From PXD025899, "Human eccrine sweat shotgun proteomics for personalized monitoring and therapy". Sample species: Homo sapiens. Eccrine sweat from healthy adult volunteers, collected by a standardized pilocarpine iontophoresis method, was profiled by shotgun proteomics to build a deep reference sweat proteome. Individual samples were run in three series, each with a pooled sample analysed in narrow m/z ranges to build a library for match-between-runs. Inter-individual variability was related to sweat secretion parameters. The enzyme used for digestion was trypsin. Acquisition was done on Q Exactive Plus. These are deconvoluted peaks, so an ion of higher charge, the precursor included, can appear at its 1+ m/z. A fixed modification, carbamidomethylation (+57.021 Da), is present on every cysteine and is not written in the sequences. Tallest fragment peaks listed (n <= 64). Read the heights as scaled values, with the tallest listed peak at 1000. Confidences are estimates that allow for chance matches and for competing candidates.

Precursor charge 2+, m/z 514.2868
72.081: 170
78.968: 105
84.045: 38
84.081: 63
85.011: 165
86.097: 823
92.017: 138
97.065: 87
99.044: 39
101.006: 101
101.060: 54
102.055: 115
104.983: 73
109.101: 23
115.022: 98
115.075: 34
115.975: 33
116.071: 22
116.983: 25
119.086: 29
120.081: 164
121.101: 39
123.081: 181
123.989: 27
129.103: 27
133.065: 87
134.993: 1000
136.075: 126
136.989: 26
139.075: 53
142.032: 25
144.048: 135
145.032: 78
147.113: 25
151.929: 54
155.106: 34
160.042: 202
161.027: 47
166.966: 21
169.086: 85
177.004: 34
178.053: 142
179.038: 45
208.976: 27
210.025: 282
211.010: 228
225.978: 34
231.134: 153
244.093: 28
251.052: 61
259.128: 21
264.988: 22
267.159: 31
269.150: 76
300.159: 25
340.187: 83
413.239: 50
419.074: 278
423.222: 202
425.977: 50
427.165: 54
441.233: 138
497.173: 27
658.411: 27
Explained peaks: nothing assigned
Call: no reliable match